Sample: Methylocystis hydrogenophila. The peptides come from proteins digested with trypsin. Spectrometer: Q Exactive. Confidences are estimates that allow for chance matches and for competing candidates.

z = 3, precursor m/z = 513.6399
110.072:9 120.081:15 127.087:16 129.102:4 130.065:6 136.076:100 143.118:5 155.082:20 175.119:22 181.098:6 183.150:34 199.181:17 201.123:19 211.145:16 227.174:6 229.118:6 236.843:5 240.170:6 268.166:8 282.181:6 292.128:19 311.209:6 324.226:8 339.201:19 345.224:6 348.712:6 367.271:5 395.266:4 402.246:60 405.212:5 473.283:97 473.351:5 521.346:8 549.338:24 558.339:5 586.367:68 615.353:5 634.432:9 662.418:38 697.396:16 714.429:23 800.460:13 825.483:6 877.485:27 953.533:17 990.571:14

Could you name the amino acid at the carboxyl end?
It is arginine (R).

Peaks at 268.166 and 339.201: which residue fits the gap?
The separation is 71.035, consistent with alanine (A) at residue mass 71.037.

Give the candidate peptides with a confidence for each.
GPIAPILYQLAGGLR
How sure: 99%

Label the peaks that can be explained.
127.087 a2; 136.076 imm. Y; 155.082 b2; 175.119 y1; 183.150 int(PI-CO); 199.181 int(IL-CO); 211.145 int(PI); 227.174 int(IL); 240.170 a3; 268.166 b3; 282.181 int(PIA); 292.128 int(YQ); 311.209 a4; 324.226 int(PIL); 339.201 b4; 345.224 y3; 395.266 int(IAPI); 402.246 y4; 405.212 int(LYQ); 473.283 y5; 521.346 a6; 549.338 b6; 586.367 y6; 615.353 int(PILYQ); 662.418 b7; 697.396 y7-NH3; 714.429 y7; 825.483 b8; 877.485 y8; 953.533 b9; 990.571 y9

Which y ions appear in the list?
y1, y3, y4, y5, y6, y7, y8 and y9.